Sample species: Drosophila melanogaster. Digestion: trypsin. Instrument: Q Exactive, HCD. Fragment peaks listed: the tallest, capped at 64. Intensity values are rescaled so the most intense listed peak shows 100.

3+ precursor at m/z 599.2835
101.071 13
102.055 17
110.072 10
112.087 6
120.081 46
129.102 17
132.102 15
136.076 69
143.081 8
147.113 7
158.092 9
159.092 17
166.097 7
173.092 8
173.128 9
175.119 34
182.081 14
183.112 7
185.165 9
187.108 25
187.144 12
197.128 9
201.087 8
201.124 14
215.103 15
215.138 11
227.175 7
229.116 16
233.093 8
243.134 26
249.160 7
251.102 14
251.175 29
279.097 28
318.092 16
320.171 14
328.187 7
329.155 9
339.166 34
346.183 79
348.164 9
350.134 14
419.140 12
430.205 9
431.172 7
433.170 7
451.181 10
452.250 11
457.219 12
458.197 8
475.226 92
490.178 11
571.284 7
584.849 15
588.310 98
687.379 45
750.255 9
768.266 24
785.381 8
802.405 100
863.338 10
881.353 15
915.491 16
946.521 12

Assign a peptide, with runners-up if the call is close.
1. YDATSDDLIDVIEGNR - 0.99

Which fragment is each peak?
m/z 802.405: y7
m/z 588.310: y5
m/z 475.226: y4
m/z 346.183: y3
m/z 136.076: Y immonium
m/z 687.379: y6
m/z 175.119: y1
m/z 279.097: b2
m/z 243.134: internal-IE
m/z 187.108: internal-DV-CO
m/z 768.266: b7
m/z 102.055: E immonium
m/z 229.116: internal-DL
m/z 915.491: y8
m/z 318.092: internal-SDD
m/z 215.103: internal-DV
m/z 881.353: b8
m/z 350.134: b3
m/z 251.102: a2
m/z 201.124: internal-DL-CO
m/z 457.219: y4-H2O
m/z 419.140: internal-TSDD
m/z 215.138: internal-IE-CO
m/z 451.181: b4
m/z 863.338: b8-H2O
m/z 158.092: y1-NH3
m/z 750.255: b7-H2O
m/z 329.155: y3-NH3
m/z 173.092: internal-AT
m/z 458.197: y4-NH3
m/z 785.381: y7-NH3
m/z 571.284: y5-NH3
m/z 227.175: internal-LI
m/z 433.170: b4-H2O
m/z 328.187: internal-IDV
m/z 112.087: R-NH3 immonium